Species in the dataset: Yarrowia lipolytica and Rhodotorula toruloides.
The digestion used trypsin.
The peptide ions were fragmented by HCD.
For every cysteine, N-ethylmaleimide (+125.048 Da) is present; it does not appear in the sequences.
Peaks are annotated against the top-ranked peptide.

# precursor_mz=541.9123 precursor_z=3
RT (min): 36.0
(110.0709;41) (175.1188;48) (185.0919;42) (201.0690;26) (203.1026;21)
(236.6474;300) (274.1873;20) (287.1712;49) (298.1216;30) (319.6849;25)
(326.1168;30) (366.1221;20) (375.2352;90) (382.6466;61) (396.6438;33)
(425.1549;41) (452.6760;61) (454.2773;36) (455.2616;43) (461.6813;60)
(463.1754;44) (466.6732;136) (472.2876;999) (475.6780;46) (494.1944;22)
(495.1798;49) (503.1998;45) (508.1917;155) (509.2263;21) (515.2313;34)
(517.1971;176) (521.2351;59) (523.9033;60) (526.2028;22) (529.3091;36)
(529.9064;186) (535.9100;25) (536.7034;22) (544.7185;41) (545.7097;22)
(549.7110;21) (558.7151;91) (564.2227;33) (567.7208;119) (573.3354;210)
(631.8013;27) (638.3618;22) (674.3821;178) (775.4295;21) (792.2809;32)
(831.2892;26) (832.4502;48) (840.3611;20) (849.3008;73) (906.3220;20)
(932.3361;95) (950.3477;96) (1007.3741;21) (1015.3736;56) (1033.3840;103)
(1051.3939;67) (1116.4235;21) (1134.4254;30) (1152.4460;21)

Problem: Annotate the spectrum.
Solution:
- 472.2876: y4
- 236.6474: y4^2+
- 573.3354: y5
- 674.3821: y6
- 517.1971: b8-18^2+
- 466.6732: b7-18^2+
- 567.7208: b9-18^2+
- 1033.3840: b8-18
- 950.3477: b7
- 932.3361: b7-18
- 375.2352: y3
- 849.3008: b6
- 1051.3939: b8
- 287.1712: y5^2+
- 832.4502: y8
- 175.1188: y1
- 475.6780: b7^2+
- 463.1754: b3
- 455.2616: y4-17
- 185.0919: int TT-18
- 425.1549: b6^2+
- 110.0709: imm. H
- 454.2773: y4-18
- 396.6438: b5^2+
- 564.2227: b4
- 792.2809: b5
- 298.1216: a2
- 1134.4254: b9-18
- 326.1168: b2
- 831.2892: b6-18
- 535.9100: parent-18^3+
- 526.2028: b8^2+
- 775.4295: y7
- 1152.4460: b9
- 203.1026: int TT
- 274.1873: y2
- 366.1221: int CH

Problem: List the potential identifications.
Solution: PCHTCGTTTPTVR
Match confidence: 99%

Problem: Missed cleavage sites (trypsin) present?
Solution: There are none.

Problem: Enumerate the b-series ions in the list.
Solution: b2, b3, b4, b5, b6, b7, b8 and b9.